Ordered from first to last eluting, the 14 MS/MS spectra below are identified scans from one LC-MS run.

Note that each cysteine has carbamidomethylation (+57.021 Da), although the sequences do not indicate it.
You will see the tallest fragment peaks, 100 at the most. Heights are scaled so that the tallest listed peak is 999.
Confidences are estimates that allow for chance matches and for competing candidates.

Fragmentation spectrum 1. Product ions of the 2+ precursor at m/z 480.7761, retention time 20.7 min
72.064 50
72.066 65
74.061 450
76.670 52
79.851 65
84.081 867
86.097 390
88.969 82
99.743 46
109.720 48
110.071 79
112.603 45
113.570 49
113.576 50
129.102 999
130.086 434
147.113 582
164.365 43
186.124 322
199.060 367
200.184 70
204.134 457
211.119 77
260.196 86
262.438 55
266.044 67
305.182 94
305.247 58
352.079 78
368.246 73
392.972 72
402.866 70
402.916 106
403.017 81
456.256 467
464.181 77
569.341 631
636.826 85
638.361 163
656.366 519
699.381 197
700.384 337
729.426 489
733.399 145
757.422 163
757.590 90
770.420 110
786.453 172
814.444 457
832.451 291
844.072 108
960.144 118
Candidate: ARVELSTGK
Reliability: 99%
Other possibilities: n/a
Explained intensity: 68%
Peak labels: 74.061 is Imm-T; 84.081 is Imm-K-NH3; 86.097 is Imm-L/I; 129.102 is y_1-H2O; 130.086 is y_1-NH3; 147.113 is y_1; 186.124 is y_2-H2O; 204.134 is y_2; 211.119 is b_2-NH3; 305.182 is y_3; 456.256 is b_4; 569.341 is b_5; 638.361 is b_6-H2O; 656.366 is b_6; 729.426 is a_7; 757.422 is b_7; 814.444 is b_8

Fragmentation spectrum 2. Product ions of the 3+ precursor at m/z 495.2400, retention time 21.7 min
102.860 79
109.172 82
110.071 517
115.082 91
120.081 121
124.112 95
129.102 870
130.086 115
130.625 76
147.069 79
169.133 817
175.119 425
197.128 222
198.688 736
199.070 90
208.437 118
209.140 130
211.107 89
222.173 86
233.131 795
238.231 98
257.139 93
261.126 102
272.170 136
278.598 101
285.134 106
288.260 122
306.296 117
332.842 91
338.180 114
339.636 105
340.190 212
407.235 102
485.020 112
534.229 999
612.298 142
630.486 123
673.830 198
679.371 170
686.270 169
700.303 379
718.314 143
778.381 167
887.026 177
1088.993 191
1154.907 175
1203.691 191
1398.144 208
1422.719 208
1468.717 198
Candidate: M[Oxidation]LSNEVDNHRPR
Reliability: 90%
Other possibilities: n/a
Explained intensity: 25%
Protein's organism: Schistosoma mansoni
Peak labels: 110.071 is Imm-H; 175.119 is y_1; 197.128 is b_2-CH4SO; 233.131 is a_2; 261.126 is b_2; 272.170 is y_2; 340.190 is y_5²⁺; 612.298 is y_10²⁺; 679.371 is y_5

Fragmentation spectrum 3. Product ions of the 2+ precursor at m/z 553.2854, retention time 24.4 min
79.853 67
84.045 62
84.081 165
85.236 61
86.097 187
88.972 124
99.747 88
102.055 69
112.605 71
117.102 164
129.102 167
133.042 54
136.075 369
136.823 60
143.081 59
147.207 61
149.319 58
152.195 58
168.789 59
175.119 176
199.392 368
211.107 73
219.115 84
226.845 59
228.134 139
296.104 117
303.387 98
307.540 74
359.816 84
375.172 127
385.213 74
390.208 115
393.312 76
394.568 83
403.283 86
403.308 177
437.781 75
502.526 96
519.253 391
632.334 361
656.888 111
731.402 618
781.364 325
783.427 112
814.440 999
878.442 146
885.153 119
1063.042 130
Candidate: VQM[Oxidation]VIEQSR
Reliability: 99%
Other possibilities: n/a
Explained intensity: 46%
Peak labels: 84.045 is Imm-E-H2O; 86.097 is Imm-L/I; 102.055 is Imm-E; 175.119 is y_1; 211.107 is b_2-NH3; 228.134 is b_2; 375.172 is b_3; 390.208 is y_3; 519.253 is y_4; 632.334 is y_5; 731.402 is y_6; 814.440 is y_7-CH4SO; 878.442 is y_7

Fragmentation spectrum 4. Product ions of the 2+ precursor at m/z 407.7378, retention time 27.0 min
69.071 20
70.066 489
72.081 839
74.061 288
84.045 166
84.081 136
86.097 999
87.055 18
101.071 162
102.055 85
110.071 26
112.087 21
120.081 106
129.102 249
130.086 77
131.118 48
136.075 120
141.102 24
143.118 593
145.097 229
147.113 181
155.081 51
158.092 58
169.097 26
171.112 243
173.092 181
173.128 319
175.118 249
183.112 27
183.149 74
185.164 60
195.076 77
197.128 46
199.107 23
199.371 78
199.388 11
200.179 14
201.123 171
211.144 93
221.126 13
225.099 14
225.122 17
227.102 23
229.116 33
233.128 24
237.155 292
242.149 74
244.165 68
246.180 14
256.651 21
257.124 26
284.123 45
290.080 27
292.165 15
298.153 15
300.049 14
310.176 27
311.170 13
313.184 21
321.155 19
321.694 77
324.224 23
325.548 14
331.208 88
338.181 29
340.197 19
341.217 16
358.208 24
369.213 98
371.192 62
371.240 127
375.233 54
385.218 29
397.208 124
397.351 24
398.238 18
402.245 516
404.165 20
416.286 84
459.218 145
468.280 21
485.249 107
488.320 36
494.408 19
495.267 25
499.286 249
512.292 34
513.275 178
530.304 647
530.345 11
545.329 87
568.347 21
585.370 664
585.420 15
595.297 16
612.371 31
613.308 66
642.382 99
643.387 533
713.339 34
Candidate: TAPEGLVK
Reliability: 98%
Other possibilities: n/a
Explained intensity: 38%
Peak labels: 70.066 is Imm-P; 72.081 is Imm-V; 74.061 is a_1; 84.045 is Imm-E-H2O; 84.081 is Imm-K-NH3; 86.097 is Imm-L/I; 102.055 is Imm-E; 129.102 is y_1-H2O; 130.086 is y_1-NH3; 145.097 is a_2; 147.113 is y_1; 155.081 is b_2-H2O; 173.092 is b_2; 242.149 is a_3; 246.180 is y_2; 284.123 is internal PEG; 313.184 is y_6-NH3²⁺; 321.694 is y_6²⁺; 397.208 is internal PEGL; 416.286 is y_4; 545.329 is y_5; 642.382 is y_6

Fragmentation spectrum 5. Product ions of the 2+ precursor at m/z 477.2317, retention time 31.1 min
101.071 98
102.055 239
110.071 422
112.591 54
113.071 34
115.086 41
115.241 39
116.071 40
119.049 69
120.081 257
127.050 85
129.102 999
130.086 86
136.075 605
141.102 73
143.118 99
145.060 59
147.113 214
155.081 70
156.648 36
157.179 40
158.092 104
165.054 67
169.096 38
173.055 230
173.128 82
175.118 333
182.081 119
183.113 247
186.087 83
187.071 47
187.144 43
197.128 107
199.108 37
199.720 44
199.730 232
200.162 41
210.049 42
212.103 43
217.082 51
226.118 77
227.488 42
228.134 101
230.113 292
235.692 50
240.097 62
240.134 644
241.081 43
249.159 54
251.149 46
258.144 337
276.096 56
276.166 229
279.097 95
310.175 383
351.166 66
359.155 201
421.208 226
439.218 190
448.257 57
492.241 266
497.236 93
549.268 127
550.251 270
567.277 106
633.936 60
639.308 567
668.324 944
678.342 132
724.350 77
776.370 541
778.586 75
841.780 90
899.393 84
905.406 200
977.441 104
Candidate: DGLTQEKY
Reliability: 99%
Other possibilities: n/a
Explained intensity: 33%
Peak labels: 101.071 is Imm-Q; 102.055 is Imm-E; 136.075 is Imm-Y; 145.060 is a_2; 173.055 is b_2; 182.081 is y_1; 258.144 is a_3; 310.175 is y_2; 359.155 is internal TQE; 421.208 is y_3-H2O; 439.218 is y_3; 497.236 is b_5-H2O; 549.268 is y_4-H2O; 550.251 is y_4-NH3; 567.277 is y_4; 668.324 is y_5
Apparently also in the isolation window: INAGPAEHFSETR/3 at m/z 476.90, with 175.118 is y_1; 228.134 is b_2; 276.166 is y_2; 492.241 is y_4; 639.308 is y_5; 776.370 is y_6; 905.406 is y_7

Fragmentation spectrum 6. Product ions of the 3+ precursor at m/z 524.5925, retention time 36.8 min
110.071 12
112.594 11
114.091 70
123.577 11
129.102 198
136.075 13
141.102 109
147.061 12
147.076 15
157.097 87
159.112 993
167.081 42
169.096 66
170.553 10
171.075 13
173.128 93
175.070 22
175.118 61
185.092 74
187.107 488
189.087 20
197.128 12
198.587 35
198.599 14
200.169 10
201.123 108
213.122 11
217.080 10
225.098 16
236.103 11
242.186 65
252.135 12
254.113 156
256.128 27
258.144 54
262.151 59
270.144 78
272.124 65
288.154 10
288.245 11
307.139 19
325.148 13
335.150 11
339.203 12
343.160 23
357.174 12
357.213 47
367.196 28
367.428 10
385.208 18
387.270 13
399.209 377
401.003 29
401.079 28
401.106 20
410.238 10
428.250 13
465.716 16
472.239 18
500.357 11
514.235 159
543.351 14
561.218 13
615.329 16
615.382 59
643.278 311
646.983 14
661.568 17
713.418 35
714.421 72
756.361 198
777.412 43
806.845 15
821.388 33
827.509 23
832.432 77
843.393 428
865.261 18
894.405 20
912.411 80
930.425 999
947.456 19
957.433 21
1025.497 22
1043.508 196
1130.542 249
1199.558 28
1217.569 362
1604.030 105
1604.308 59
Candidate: SVAPSSLSSIEDHSR
Reliability: 99%
Other possibilities: n/a
Explained intensity: 79%
Protein's organism: Schistosoma mansoni
Peak labels: 110.071 is Imm-H; 147.076 is internal SS-CO; 157.097 is internal PS-CO; 159.112 is a_2; 167.081 is internal PS-H2O; 169.096 is b_2-H2O; 173.128 is internal SL-CO; 175.070 is internal SS; 175.118 is y_1; 185.092 is internal PS; 187.107 is b_2; 201.123 is internal SL; 225.098 is internal HS; 254.113 is internal PSS-H2O; 256.128 is internal APS; 258.144 is b_3; 262.151 is y_2; 270.144 is internal SSL-H2O; 272.124 is internal PSS; 288.154 is internal SSL; 343.160 is internal APSS; 385.208 is internal PSSL; 399.209 is y_3; 465.716 is y_8²⁺; 472.239 is internal PSSLS; 514.235 is y_4; 643.278 is y_5; 756.361 is y_6; 843.393 is y_7; 912.411 is y_8-H2O; 930.425 is y_8; 1025.497 is y_9-H2O; 1043.508 is y_9; 1130.542 is y_10; 1199.558 is y_11-H2O; 1217.569 is y_11
Apparently also in the isolation window: TDGCDIVIR/2 at m/z 524.76, with 217.080 is b_2; 387.270 is y_3; 500.357 is y_4; 615.382 is y_5; 832.432 is y_7; 947.456 is y_8

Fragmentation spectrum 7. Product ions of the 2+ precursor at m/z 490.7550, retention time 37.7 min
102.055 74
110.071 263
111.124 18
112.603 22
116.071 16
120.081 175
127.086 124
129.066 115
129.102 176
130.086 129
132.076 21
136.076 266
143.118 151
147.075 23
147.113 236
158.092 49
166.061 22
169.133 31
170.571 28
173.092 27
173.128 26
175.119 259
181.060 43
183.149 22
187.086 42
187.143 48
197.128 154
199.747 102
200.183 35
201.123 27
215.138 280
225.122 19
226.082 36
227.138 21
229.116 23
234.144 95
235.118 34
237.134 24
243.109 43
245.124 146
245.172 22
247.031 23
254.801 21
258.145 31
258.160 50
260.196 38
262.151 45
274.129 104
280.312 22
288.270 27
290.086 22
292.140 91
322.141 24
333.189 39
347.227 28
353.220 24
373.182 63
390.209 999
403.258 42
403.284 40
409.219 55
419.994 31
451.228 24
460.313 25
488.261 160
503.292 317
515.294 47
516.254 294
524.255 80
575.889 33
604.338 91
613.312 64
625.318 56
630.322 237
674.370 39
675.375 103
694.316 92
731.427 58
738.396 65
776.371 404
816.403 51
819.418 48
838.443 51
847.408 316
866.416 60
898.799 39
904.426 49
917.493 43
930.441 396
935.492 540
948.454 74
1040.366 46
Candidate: NQLDYLSK
Reliability: 90%
Other possibilities: n/a
Explained intensity: 12%
Protein's organism: Schistosoma mansoni
Peak labels: 129.102 is y_1-H2O; 130.086 is y_1-NH3; 136.076 is Imm-Y; 147.113 is y_1; 226.082 is b_2-NH3; 234.144 is y_2; 243.109 is b_2; 347.227 is y_3; 625.318 is y_5; 738.396 is y_6
Apparently also in the isolation window: EIGPHPYATIGASR/3 at m/z 490.26, with 175.119 is y_1; 262.151 is y_2; 333.189 is y_3; 390.209 is y_4; 503.292 is y_5; 604.338 is y_6; 675.375 is y_7; 838.443 is y_8; 935.492 is y_9

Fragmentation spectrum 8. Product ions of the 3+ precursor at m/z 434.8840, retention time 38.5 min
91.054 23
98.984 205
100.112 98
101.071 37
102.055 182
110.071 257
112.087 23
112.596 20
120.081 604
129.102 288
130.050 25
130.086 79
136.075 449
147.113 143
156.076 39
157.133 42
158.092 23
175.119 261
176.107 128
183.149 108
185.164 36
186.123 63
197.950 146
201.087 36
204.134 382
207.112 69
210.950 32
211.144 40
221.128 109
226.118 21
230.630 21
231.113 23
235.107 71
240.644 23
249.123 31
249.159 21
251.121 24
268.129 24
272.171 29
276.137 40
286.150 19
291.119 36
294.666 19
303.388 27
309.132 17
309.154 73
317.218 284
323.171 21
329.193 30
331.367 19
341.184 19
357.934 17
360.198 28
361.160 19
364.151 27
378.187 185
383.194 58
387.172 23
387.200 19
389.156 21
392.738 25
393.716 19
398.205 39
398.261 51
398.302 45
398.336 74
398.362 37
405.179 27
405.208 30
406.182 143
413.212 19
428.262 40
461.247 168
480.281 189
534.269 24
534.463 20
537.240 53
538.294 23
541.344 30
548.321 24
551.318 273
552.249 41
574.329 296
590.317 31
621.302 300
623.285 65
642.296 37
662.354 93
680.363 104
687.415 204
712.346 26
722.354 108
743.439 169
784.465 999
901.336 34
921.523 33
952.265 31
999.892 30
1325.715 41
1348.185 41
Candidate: M[Oxidation]KEFAEAYLGK
Reliability: 99%
Other possibilities: n/a
Explained intensity: 37%
Protein's organism: Schistosoma mansoni
Peak labels: 102.055 is Imm-E; 120.081 is Imm-F; 129.102 is y_1-H2O; 130.086 is y_1-NH3; 136.075 is Imm-Y; 147.113 is y_1; 186.123 is y_2-H2O; 204.134 is y_2; 240.644 is y_4²⁺; 276.137 is b_2; 317.218 is y_3; 341.184 is b_3-CH4SO; 364.151 is internal EAY; 387.172 is b_3-H2O; 405.179 is b_3; 480.281 is y_4; 551.318 is y_5; 552.249 is b_4; 623.285 is b_5; 662.354 is y_6-H2O; 680.363 is y_6
Apparently also in the isolation window: LPGNHPLLTGQR/3 at m/z 434.91, with 175.119 is y_1; 211.144 is b_2; 360.198 is y_3; 461.247 is y_4; 574.329 is y_5; 687.415 is y_6; 784.465 is y_7; 921.523 is y_8

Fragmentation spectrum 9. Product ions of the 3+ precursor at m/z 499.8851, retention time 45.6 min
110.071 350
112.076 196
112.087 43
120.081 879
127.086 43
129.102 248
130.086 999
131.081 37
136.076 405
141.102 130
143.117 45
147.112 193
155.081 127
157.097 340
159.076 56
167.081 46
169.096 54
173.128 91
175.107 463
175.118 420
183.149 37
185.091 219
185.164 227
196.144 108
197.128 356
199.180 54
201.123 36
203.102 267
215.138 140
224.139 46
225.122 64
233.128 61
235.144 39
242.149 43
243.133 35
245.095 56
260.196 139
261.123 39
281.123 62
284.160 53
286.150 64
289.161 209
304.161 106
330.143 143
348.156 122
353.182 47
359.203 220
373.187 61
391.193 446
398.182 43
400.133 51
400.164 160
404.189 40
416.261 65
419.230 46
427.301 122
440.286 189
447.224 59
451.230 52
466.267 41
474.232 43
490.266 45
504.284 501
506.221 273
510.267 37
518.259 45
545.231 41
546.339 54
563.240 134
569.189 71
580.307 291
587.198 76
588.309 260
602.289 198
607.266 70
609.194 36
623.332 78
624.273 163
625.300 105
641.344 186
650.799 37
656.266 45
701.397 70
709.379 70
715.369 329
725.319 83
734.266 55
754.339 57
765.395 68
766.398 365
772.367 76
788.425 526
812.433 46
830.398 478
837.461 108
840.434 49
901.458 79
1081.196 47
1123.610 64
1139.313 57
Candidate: LM[Oxidation]HM[Oxidation]PFEEFER
Reliability: 90%
Other possibilities: n/a
Explained intensity: 18%
Peak labels: 110.071 is Imm-H; 112.087 is Imm-R-NH3; 120.081 is Imm-F; 175.118 is y_1; 197.128 is b_2-CH4SO; 233.128 is a_2; 261.123 is b_2; 286.150 is y_2-H2O; 304.161 is y_2; 398.182 is b_3; 451.230 is y_3; 545.231 is b_4; 563.240 is y_4-NH3; 624.273 is b_5-H2O

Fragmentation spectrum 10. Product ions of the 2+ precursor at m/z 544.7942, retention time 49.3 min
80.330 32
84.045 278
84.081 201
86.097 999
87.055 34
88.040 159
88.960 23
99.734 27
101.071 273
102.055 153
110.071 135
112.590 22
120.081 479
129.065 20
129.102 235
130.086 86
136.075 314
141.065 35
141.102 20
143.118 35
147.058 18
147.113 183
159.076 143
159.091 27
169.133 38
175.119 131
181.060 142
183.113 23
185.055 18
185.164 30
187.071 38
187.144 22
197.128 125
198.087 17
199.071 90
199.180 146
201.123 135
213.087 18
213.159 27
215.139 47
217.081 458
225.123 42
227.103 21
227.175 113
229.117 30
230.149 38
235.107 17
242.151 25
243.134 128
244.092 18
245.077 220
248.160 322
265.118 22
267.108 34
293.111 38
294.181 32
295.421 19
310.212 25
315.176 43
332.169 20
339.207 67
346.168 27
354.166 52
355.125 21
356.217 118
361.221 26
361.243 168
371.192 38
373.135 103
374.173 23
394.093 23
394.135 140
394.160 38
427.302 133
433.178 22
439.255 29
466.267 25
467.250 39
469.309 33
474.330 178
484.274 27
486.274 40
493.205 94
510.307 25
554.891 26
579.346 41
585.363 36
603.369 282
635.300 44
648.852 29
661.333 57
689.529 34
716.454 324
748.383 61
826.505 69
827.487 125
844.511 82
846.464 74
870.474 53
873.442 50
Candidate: DEQIELLTK
Reliability: 99%
Other possibilities: n/a
Explained intensity: 61%
Protein's organism: Schistosoma mansoni
Peak labels: 84.045 is Imm-E-H2O; 84.081 is Imm-K-NH3; 86.097 is Imm-L/I; 88.040 is a_1; 101.071 is Imm-Q; 102.055 is Imm-E; 129.102 is y_1-H2O; 130.086 is y_1-NH3; 147.113 is y_1; 187.144 is internal LT-CO; 197.128 is internal LT-H2O; 199.180 is internal LL-CO; 215.139 is internal LT; 217.081 is a_2; 225.123 is internal IE-H2O; 227.175 is internal LL; 230.149 is y_2-H2O; 242.151 is internal QI; 243.134 is internal IE; 245.077 is b_2; 248.160 is y_2; 355.125 is b_3-H2O; 356.217 is internal IEL; 361.243 is y_3; 371.192 is internal EQI; 373.135 is b_3; 474.330 is y_4; 484.274 is internal QIEL; 585.363 is y_5-H2O; 603.369 is y_5; 716.454 is y_6; 826.505 is y_7-H2O; 827.487 is y_7-NH3; 844.511 is y_7

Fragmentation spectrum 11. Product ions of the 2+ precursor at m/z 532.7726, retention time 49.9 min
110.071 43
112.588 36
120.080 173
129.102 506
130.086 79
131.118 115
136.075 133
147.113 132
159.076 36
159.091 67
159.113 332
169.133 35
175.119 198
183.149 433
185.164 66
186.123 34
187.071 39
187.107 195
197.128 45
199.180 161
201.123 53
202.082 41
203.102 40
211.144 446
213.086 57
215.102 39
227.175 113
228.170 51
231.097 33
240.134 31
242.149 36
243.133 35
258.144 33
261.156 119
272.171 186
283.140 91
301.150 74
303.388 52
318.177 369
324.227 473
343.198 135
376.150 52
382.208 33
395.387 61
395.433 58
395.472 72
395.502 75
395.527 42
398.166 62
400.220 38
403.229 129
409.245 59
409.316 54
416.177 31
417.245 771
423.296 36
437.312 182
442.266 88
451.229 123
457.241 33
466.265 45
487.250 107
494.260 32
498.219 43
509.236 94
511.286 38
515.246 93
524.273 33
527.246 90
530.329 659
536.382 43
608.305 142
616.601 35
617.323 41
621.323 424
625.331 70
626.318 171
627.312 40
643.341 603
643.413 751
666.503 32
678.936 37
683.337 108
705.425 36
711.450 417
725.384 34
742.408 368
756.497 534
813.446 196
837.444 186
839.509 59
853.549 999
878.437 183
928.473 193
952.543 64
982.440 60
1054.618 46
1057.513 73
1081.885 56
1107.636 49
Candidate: SVAWPDYVK
Reliability: 90%
Other possibilities: n/a
Explained intensity: 15%
Protein's organism: Schistosoma mansoni
Peak labels: 129.102 is y_1-H2O; 130.086 is y_1-NH3; 136.075 is Imm-Y; 147.113 is y_1; 159.091 is Imm-W; 159.113 is a_2; 187.107 is b_2; 228.170 is y_2-H2O; 240.134 is b_3-H2O; 258.144 is b_3; 409.245 is y_3; 524.273 is y_4; 621.323 is y_5; 878.437 is y_7

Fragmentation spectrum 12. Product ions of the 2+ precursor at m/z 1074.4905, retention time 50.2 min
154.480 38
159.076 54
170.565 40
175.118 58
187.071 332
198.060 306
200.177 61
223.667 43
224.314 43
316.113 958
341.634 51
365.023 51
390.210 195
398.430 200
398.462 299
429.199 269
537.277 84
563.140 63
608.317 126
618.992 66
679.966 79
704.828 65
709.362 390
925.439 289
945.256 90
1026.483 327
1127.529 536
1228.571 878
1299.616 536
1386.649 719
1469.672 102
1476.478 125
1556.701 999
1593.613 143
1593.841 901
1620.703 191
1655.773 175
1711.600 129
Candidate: DAEIVSM[Oxidation]SATTTTDTAFGSAR
Reliability: 99%
Other possibilities: n/a
Explained intensity: 61%
Peak labels: 159.076 is a_2; 175.118 is y_1; 187.071 is b_2; 316.113 is b_3; 390.210 is y_4; 429.199 is b_4; 537.277 is y_5; 608.317 is y_6; 709.362 is y_7; 925.439 is y_9; 1026.483 is y_10; 1127.529 is y_11; 1228.571 is y_12; 1299.616 is y_13; 1386.649 is y_14; 1620.703 is y_16; 1655.773 is y_17-CH4SO

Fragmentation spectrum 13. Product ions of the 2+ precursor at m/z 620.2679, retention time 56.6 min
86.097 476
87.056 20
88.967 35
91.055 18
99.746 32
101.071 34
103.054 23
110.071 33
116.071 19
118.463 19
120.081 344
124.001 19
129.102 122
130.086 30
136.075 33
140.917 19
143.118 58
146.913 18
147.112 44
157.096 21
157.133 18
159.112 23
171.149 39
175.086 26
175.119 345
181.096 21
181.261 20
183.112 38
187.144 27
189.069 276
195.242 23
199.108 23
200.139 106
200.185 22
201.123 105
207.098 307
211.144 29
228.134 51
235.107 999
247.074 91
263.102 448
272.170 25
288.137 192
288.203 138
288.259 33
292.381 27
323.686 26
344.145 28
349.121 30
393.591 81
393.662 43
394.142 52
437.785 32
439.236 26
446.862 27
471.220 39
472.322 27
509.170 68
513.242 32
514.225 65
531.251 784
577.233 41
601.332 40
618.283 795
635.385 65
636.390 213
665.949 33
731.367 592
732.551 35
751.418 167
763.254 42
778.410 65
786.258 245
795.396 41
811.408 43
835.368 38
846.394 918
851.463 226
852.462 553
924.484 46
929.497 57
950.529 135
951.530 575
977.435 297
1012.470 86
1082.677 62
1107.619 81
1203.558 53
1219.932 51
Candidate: DFMDLSPSGDR
Reliability: 99%
Other possibilities: n/a
Explained intensity: 55%
Peak labels: 86.097 is Imm-L/I; 120.081 is Imm-F; 175.119 is y_1; 183.112 is internal LS-H2O; 201.123 is internal LS; 235.107 is a_2; 247.074 is internal MD; 263.102 is b_2; 394.142 is b_3; 509.170 is b_4; 513.242 is y_5-H2O; 514.225 is y_5-NH3; 531.251 is y_5; 618.283 is y_6; 731.367 is y_7; 846.394 is y_8; 977.435 is y_9

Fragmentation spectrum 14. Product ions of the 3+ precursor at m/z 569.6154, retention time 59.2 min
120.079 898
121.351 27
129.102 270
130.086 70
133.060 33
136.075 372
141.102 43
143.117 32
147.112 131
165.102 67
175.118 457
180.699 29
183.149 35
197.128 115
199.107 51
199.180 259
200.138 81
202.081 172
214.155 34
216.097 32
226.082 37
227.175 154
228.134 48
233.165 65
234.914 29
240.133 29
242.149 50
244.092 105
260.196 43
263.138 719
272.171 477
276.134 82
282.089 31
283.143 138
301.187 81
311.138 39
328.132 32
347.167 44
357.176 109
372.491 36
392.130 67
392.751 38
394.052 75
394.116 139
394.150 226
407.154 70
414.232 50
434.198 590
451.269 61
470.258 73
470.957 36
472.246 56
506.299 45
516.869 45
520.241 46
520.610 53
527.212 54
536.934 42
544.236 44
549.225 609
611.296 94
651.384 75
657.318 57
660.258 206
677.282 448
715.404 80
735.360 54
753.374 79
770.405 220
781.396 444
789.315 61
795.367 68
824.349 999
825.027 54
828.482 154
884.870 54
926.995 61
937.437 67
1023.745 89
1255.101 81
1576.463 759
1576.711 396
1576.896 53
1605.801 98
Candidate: ILSNVNEIFQDSGDR
Reliability: 99%
Other possibilities: n/a
Explained intensity: 47%
Peak labels: 120.079 is Imm-F; 175.118 is y_1; 199.180 is a_2; 202.081 is internal SN; 216.097 is internal NE-CO; 226.082 is internal NE-H2O; 227.175 is b_2; 244.092 is internal NE; 276.134 is internal FQ; 347.167 is y_3; 357.176 is internal NEI; 414.232 is internal LSNV; 434.198 is y_4; 549.225 is y_5; 660.258 is y_6-NH3; 677.282 is y_6; 753.374 is b_7-NH3; 770.405 is b_7; 824.349 is y_7; 937.437 is y_8; 1576.711 is y_14-NH3

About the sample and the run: Sample from Schistosoma mansoni. Protease used: trypsin. Instrument = Q Exactive HF.